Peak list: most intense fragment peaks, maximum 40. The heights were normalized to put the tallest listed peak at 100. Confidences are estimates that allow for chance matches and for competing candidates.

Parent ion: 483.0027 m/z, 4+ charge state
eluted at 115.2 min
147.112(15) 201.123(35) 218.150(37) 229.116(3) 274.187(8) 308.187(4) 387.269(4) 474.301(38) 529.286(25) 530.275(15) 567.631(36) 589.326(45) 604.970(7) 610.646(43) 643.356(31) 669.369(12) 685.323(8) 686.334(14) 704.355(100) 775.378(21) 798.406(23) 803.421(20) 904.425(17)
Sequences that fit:
1. VEDARNVLKEGEEIEAK, 0.98
Modifications: none | Formula: C81H137N23O31 | Monoisotopic mass: 1927.9851 Da | Matched intensity: 51% | Bonds covered: 9 of 16 | Protein: 30S ribosomal protein S1 (rpsA, Q88M03) | Residues: 506-522 | Organism: Pseudomonas putida | Observed mass: 1927.982 Da
Annotated peaks:
y1 147.112
a2 201.123
y2 218.150
b2 229.116
y14^3 529.286
y15^3 567.631
y5 589.326
y16^3 610.646
b6 685.323
y7 775.378
y8 904.425
Apparently also in the isolation window: GKNVMLVDDSIVR [z=3] - y2 274.187, y3 387.269, y4 474.301, b5 530.275, b6 643.356, y6 704.355, y7 803.421

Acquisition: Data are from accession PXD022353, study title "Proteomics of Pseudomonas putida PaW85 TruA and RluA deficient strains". The origin of the sample is Pseudomonas putida KT2440. Recorded for this sample: strain: PaW85 (KT2440 isogenic); material: whole cells; genotype: wild type; medium: M9 glucose + casamino acids; time: mid-log phase. The enzyme used for digestion was trypsin. The experiment used LTQ Orbitrap XL as its mass spectrometer.